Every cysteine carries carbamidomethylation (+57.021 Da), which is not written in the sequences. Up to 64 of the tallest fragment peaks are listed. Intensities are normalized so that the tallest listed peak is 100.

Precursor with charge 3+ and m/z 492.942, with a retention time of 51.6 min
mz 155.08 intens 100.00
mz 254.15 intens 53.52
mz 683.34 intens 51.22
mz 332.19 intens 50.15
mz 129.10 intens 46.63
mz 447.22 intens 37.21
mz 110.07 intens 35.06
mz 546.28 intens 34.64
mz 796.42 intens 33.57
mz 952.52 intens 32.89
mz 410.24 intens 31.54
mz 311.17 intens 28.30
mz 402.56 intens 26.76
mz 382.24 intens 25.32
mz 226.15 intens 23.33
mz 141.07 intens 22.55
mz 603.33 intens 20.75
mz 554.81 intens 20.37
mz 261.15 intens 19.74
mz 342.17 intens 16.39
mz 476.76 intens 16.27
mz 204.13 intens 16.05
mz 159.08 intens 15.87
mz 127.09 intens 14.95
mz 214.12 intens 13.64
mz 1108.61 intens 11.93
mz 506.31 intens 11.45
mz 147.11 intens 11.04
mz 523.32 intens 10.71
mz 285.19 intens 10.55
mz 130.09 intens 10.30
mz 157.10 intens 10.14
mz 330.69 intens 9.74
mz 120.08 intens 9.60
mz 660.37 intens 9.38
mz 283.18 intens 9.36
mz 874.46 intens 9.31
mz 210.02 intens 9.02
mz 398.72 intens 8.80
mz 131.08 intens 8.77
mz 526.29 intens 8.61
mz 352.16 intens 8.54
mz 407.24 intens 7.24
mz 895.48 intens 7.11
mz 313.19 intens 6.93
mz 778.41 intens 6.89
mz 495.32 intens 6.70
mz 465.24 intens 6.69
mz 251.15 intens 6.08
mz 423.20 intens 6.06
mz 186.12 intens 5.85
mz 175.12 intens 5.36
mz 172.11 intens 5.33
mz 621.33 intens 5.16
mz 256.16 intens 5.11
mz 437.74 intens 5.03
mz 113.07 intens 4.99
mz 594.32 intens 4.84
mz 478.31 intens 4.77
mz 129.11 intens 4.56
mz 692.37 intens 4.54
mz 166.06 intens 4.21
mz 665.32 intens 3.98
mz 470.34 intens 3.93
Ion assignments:
147.11 → y(1) +K
204.13 → y(2) +G
261.15 → y(3) +G
131.08 → y(3)²⁺
332.19 → y(4) +A
447.22 → y(5) +D
546.28 → y(6) +V
683.34 → y(7) +H
342.17 → y(7)²⁺
796.42 → y(8) +I
398.72 → y(8)²⁺
952.52 → y(10) +GV
476.76 → y(10)²⁺
526.29 → y(11)²⁺ +V
1108.61 → y(12) +G
554.81 → y(12)²⁺
603.33 → y(13)²⁺ +P
402.56 → y(13)³⁺
159.08 → b(2) +GT
129.10 → y(1)-H2O
130.09 → y(1)-NH3
186.12 → y(2)-H2O
778.41 → y(8)-H2O
141.07 → b(2)-H2O
254.15 → b(3)-H2O
127.09 → PG-CO internal
155.08 → PG internal
157.10 → GV internal
214.12 → GVG internal
251.15 → IH internal
256.16 → VGV internal
311.17 → PGVG internal
313.19 → GVGV internal
352.16 → HVD internal
407.24 → GVIH internal
410.24 → PGVGV internal
423.20 → HVDA internal
523.32 → PGVGVI internal
110.07 → imm H
Possible peptides:
1. GTIPGVGVIHVDAGGK - 0.99
Modified residues: none
Elemental formula: C65H109N19O20
Theoretical neutral mass: 1475.8096 Da
Bond coverage: 13 of 15
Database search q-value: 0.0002
From protein: YncE family protein (NITMOv2_4499, A0A0K2GIT7)
Location: 368-383
Residues the ladder does not order: G1-T2, G7-V8

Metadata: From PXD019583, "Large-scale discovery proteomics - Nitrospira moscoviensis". The origin of the sample is Nitrospira moscoviensis. Conditions of this sample: run type: fraction series; strain: M-1; genome: NZ_CP011801.1; material: cells; medium: NOB mineral salts medium with nitrite; setting: membrane bioreactor, steady state; extract: soluble protein fraction, high pH reversed-phase fractionated; fraction: high pH fraction 5. Protease for the digest: trypsin. Source instrument: Q Exactive.